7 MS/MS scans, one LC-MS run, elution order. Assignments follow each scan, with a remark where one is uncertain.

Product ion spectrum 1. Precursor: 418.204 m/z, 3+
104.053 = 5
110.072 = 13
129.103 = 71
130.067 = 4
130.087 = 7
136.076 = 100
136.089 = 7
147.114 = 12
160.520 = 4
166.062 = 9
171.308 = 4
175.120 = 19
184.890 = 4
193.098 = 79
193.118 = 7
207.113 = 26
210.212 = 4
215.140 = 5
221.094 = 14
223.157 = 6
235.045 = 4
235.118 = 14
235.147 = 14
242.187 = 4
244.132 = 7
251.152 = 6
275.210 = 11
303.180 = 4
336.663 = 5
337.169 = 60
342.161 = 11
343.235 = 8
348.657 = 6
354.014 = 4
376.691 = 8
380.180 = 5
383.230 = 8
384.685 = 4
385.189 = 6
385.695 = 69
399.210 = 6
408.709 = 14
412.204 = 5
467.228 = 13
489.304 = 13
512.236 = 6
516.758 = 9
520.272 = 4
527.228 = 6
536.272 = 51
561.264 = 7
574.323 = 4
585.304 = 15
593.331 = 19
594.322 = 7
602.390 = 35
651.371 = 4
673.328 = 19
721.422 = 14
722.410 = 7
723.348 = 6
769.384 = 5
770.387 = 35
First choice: GYVYPHHH[+15.9949]AR (0.70)
Peak identities: 110.072 (Imm-H); 136.076 (Imm-Y); 175.120 (y_1); 193.098 (a_2); 221.094 (b_2); 337.169 (y_5++); 385.695 (y_6++); 399.210 (y_3); 412.204 (parent-H2O+++); 467.228 (y_7++); 516.758 (y_8++); 536.272 (y_4); 673.328 (y_5); 770.387 (y_6)

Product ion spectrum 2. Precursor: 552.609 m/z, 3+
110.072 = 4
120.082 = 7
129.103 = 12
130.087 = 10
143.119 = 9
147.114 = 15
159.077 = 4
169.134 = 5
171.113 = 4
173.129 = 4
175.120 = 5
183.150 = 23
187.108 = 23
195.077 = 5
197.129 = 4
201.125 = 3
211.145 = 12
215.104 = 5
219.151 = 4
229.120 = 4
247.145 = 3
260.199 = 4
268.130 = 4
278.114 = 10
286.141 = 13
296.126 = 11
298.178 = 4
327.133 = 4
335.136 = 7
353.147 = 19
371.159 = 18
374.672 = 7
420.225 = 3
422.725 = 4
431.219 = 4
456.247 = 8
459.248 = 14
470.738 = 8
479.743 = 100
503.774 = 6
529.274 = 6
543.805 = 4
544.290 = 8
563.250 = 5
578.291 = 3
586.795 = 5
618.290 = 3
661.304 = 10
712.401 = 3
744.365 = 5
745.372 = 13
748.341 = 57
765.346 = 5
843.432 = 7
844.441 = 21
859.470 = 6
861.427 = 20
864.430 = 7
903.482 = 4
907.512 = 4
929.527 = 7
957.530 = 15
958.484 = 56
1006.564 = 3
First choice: [-18.0106]-ETTGIDVPLSSDHFR (0.75)
Peak identities: 110.072 (Imm-H); 120.082 (Imm-F); 143.119 (internal GI-CO); 159.077 (internal TG); 169.134 (internal VP-CO); 171.113 (internal GI); 173.129 (internal LS-CO); 175.120 (y_1); 183.150 (internal PL-CO); 187.108 (internal DV-CO); 195.077 (b_2-H2O); 197.129 (internal VP); 201.125 (internal LS); 211.145 (internal PL); 215.104 (internal DV); 229.120 (internal ID); 286.141 (a_3); 296.126 (b_3-H2O); 298.178 (internal PLS); 353.147 (b_4-H2O); 371.159 (b_4); 374.672 (y_6++); 431.219 (y_7++); 459.248 (y_3); 470.738 (y_8-H2O++); 479.743 (y_8++); 529.274 (y_9++); 586.795 (y_10++); 661.304 (y_5); 748.341 (y_6); 843.432 (y_7-H2O); 861.427 (y_7); 958.484 (y_8)

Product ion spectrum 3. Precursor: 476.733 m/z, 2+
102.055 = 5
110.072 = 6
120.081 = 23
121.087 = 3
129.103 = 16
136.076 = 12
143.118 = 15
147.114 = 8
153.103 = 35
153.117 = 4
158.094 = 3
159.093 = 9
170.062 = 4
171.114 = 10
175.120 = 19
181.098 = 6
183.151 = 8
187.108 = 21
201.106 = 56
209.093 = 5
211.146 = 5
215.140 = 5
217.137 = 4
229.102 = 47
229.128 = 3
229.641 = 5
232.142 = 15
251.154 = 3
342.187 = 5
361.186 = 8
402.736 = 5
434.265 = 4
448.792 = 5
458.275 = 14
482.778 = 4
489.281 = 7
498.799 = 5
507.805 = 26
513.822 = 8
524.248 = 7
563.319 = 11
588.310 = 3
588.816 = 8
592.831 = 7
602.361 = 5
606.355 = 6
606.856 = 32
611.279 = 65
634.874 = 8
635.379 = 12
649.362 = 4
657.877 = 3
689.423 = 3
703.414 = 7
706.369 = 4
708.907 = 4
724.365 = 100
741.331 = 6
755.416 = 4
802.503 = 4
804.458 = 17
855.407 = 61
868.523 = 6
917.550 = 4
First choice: PMISYEGR (0.99)
Formula: C41H65N11O13S
Bond coverage: 7 of 7
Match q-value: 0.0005
Peak identities: 102.055 (Imm-E); 136.076 (Imm-Y); 158.094 (y_1-NH3); 175.120 (y_1); 201.106 (a_2); 229.102 (b_2); 232.142 (y_2); 342.187 (b_3); 361.186 (y_3); 524.248 (y_4); 611.279 (y_5); 724.365 (y_6); 855.407 (y_7)

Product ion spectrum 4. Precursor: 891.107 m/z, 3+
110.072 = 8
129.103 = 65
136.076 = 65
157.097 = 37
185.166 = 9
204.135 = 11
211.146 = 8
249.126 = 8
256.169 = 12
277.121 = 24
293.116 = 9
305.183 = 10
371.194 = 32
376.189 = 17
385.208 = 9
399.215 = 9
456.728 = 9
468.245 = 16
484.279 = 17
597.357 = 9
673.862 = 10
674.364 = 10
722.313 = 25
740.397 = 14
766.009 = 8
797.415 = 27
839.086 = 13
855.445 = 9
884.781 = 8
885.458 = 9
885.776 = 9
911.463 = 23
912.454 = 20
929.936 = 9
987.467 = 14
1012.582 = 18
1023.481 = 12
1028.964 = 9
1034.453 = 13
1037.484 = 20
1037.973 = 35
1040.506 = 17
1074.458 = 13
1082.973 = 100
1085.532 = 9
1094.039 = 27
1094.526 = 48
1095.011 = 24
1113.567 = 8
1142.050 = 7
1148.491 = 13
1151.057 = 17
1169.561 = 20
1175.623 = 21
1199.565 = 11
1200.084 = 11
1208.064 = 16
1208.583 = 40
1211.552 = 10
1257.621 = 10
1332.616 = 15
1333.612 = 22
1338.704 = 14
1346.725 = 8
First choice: GVVDILTDKAYYYEENGSGKYTGK with an M+1 precursor (0.25); alternatively GVVDILTDKAYYYEEN[+0.9840]GSGKYTGK (0.25)
Peak identities (best match): 129.103 (a_2); 136.076 (Imm-Y); 157.097 (b_2); 204.135 (y_2); 256.169 (b_3); 293.116 (internal YE); 305.183 (y_3); 371.194 (b_4); 399.215 (y_8++); 468.245 (y_4); 484.279 (b_5); 597.357 (b_6); 740.397 (y_7); 797.415 (y_8); 884.781 (parent-H2O+++); 911.463 (y_9); 1012.582 (b_10); 1023.481 (y_10-NH3); 1028.964 (b_19-H2O++); 1037.484 (y_18++); 1037.973 (b_19++); 1040.506 (y_10); 1142.050 (y_20-NH3++); 1169.561 (y_11); 1175.623 (b_11); 1199.565 (y_21-NH3++); 1208.064 (y_21++); 1257.621 (y_22++); 1332.616 (y_12); 1333.612 (y_12 isotope); 1338.704 (b_12)

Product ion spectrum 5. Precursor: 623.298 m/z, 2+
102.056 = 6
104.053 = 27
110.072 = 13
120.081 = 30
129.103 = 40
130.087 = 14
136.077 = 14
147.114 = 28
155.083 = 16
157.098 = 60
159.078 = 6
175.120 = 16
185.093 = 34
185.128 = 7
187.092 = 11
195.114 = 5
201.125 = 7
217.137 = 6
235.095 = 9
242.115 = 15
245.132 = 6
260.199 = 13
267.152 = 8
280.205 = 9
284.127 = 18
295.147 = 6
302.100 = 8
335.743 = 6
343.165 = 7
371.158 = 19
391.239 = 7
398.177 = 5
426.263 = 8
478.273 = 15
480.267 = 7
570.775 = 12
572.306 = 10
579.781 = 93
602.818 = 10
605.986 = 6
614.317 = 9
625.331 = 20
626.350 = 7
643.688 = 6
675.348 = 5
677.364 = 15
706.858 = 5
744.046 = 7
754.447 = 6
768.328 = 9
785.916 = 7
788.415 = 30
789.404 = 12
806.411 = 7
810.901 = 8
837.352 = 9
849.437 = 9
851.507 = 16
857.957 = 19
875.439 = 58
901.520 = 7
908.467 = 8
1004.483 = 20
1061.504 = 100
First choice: SPGESYFSMIK (0.99)
Formula: C56H84N12O18S
Bond coverage: 9 of 10
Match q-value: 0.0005
Peak identities: 102.056 (Imm-E); 104.053 (Imm-M); 120.081 (Imm-F); 129.103 (y_1-H2O); 130.087 (y_1-NH3); 136.077 (Imm-Y); 147.114 (y_1); 155.083 (internal PG); 157.098 (a_2); 185.093 (b_2); 217.137 (internal MI-CO); 242.115 (b_3); 245.132 (internal MI); 260.199 (y_2); 284.127 (internal PGE); 343.165 (a_4); 371.158 (b_4); 391.239 (y_3); 398.177 (internal SYF); 478.273 (y_4); 570.775 (y_10-H2O++); 579.781 (y_10++); 768.328 (b_7); 788.415 (y_6); 837.352 (b_8-H2O); 875.439 (y_7); 1004.483 (y_8); 1061.504 (y_9)

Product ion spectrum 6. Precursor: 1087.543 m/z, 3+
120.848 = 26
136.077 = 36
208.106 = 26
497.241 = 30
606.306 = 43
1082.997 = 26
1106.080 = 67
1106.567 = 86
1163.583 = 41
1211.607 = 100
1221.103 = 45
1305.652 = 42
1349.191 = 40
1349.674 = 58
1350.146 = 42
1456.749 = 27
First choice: LAYSQSGIDNPN[+0.9840]GLDFSGIVPSKTMSEIYR (0.45); alternatively LAYSQSGIDN[+0.9840]PNGLDFSGIVPSKTMSEIYR (0.05)
Peak identities (best match): 136.077 (Imm-Y); 606.306 (y_10++); 1106.567 (y_20++); 1163.583 (y_21++); 1211.607 (y_10); 1221.103 (y_22++); 1349.674 (y_25++)

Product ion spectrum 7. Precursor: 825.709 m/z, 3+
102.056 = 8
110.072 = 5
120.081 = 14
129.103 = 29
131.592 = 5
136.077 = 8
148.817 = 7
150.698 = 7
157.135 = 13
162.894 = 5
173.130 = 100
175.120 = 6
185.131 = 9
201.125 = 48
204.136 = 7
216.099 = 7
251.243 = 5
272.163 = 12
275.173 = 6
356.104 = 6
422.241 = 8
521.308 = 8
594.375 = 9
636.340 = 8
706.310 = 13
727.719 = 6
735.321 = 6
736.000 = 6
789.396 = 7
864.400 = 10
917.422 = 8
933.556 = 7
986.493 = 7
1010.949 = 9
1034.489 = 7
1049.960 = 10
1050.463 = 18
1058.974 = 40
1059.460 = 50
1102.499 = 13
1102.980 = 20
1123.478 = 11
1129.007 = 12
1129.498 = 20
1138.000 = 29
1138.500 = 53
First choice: SIASPGESYFSMIKGM[+15.9949]DDVFAGK with a sodium ion in place of a proton (+21.982 Da); the site is not settled (0.20); alternatively SIASPGESYFSM[+15.9949]IKGMDDVFAGK + a sodium ion in place of a proton (+21.982 Da) (site open) (0.15)
Peak identities (best match): 102.056 (Imm-E); 120.081 (Imm-F); 129.103 (y_1-H2O); 136.077 (Imm-Y); 157.135 (internal IA-CO); 173.130 (a_2); 185.131 (internal IA); 201.125 (b_2); 204.136 (y_2); 272.163 (b_3); 275.173 (y_3); 422.241 (y_4); 521.308 (y_5); 636.340 (y_6); 917.422 (y_16++); 1049.960 (y_19-H2O++); 1050.463 (y_19-NH3++); 1058.974 (y_19++); 1102.499 (y_20++); 1129.007 (y_21-H2O++); 1129.498 (y_21-NH3++); 1138.000 (y_21++); 1138.500 (y_21++ isotope)

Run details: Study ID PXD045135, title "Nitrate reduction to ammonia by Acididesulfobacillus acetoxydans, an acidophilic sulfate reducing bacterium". Sample organism: Acididesulfobacillus acetoxydans. Protease for the digest: trypsin. Instrument = Orbitrap Exploris 480; fragmentation = HCD.